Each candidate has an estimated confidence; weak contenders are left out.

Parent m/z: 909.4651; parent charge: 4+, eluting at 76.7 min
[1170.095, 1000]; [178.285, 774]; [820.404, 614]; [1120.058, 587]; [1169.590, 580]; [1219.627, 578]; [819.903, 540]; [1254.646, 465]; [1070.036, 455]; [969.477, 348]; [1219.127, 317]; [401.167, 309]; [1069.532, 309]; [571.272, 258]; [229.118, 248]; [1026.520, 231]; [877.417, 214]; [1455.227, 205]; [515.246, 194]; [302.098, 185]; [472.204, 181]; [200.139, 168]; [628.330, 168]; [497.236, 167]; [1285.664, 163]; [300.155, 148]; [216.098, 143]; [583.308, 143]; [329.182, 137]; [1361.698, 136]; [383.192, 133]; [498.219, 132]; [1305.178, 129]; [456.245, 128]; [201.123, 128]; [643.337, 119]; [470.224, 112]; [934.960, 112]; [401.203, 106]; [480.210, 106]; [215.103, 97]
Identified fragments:
1285.664: y11
643.337: y11++
819.903: y14++ +HTD
877.417: y15++ +D
969.477: y17++ +AL
1069.532: y19++ +SI
1120.058: y20++ +T
1169.590: y21++ +V
1219.127: y22++ +V
1254.646: y23++ +A
1361.698: y25++ +DV
229.118: b2 +LD
300.155: b3 +A
401.203: b4 +T
515.246: b5 +N
628.330: b6 +I
383.192: b4-H2O
497.236: b5-H2O
498.219: b5-NH3
201.123: a2
215.103: int. VD
216.098: int. TN
302.098: int. DAD
329.182: int. TNI
401.167: int. VDAD
820.404: y14++ isotope
1070.036: y19++ isotope
1170.095: y21++ isotope
1219.627: y22++ isotope
Rank 1: LDATNIVDADVAVVTSIALDHTDWLGPDRESIGR - strong, 90%
Modifications: none
Formula: C157H252N44O55
Precursor mass error: +1.1 ppm
Share of listed intensity explained: 77%
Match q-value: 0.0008
Source protein: Dihydrofolate synthase/folylpolyglutamate synthase (folC, P08192)
Position in protein: 153-186
Measured neutral mass: 3633.831 Da
Order taken from the database: L1-D2, V7-A9, D10-V11, S16-I17, A18-L19, H21-D23, W24-R34

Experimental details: Source species: Escherichia coli. The study develops and validates false-discovery-rate estimation for protein-protein interactions identified by crosslinking mass spectrometry in E. coli. In this dataset, complexes affinity-purified from E. coli K12 strains with endogenously SPA-tagged RpoB, NusG or YacL were crosslinked with the photoactivatable crosslinker sulfo-SDA. Crosslinked peptides were separated by size exclusion and acquired per fraction in duplicate injections to map the binding site of YacL on RNA polymerase. Protein digestion was performed with trypsin. What were the spectra measured on? Orbitrap Fusion Lumos.